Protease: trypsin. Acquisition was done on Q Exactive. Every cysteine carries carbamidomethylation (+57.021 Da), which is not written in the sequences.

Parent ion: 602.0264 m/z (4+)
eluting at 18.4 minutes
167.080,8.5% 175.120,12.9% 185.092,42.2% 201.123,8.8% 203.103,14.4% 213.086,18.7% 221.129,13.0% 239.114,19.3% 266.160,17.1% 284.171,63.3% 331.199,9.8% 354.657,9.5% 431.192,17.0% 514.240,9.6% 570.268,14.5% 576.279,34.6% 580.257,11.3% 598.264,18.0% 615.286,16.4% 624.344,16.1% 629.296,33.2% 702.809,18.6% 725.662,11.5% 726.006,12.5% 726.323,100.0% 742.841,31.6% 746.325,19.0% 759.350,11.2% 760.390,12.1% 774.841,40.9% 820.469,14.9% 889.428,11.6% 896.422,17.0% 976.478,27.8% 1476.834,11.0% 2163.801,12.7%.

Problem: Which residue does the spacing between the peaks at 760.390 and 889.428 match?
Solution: The gap is 129.038, which matches glutamate (E), residue mass 129.043.

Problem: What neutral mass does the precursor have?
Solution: First m/z − 1.00728, then × 4: 2404.076 Da.

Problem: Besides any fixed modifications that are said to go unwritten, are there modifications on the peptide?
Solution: Yes. Reportable: oxidation on M10.

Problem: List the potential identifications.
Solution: {"ETFTHQLGSM[Oxidation]GSHSEALYEHK": "99%"}

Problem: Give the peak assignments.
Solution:
ion	m/z
a2	203.103
b2-H2O	213.086
int TH	239.114
y2-H2O	266.160
y2	284.171
int FTHQ	514.240
y4	576.279
b5-H2O	598.264
y11²⁺	629.296
y12²⁺	702.809
y19³⁺	725.662
b6-H2O	726.323
y14-CH4SO²⁺	742.841
y13²⁺	746.325
y20³⁺	759.350
y6	760.390
y14²⁺	774.841
y7	889.428
b8-H2O	896.422
y8	976.478

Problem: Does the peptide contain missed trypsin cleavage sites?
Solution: Missed sites: 0.